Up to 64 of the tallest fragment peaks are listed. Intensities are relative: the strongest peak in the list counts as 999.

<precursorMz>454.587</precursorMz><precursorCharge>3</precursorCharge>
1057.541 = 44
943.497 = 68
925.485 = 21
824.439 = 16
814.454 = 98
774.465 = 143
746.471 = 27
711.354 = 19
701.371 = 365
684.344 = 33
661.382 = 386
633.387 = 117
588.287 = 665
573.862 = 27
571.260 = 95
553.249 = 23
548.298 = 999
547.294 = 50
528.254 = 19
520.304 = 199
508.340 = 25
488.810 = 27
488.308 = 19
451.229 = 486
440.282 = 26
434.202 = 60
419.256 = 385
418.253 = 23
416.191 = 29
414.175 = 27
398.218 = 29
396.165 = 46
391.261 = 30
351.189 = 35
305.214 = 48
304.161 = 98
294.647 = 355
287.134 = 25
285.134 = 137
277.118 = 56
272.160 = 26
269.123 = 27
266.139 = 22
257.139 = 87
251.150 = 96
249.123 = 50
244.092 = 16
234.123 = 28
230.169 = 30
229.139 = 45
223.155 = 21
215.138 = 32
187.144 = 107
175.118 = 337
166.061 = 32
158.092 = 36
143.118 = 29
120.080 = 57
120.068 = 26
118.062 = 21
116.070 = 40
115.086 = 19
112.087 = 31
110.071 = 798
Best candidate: [+304.2071]-NELLHFER
Est. probability: 99%
Chemical formula: C55[13C]7H97N15[15N]2O17
Theoretical neutral mass: 1360.7424 Da
Bond coverage: 7 of 7
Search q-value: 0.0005
Source protein: Basement membrane-specific heparan sulfate proteoglycan core protein (HSPG2, P98160)
Position in protein: 3347-3354
Species: Homo sapiens
Labelled peaks: {"immonium H": 110.071, "immonium R-NH3": 112.087, "immonium F": 120.080, "y1-NH3+": 158.092, "y1+": 175.118, "internal LH-CO": 223.155, "internal FE-CO": 249.123, "internal LH": 251.150, "internal HF-CO": 257.139, "internal FE": 277.118, "internal HF": 285.134, "y2-NH3+": 287.134, "y4++": 294.647, "y2+": 304.161, "intact tag": 305.214, "y5++": 351.189, "a1+": 391.261, "internal HFE-H2O": 396.165, "internal LHF": 398.218, "internal HFE": 414.175, "b1+": 419.256, "y3-NH3+": 434.202, "y3+": 451.229, "a2+": 520.304, "b2+": 548.298, "y4-NH3+": 571.260, "y4+": 588.287, "a3+": 633.387, "b3+": 661.382, "y5-NH3+": 684.344, "y5+": 701.371, "a4+": 746.471, "b4+": 774.465, "y6+": 814.454, "y7-H2O+": 925.485, "y7+": 943.497}

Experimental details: The sample derives from Homo sapiens. Enzymatic digestion was performed using trypsin. Measured on Orbitrap Exploris 480 (HCD).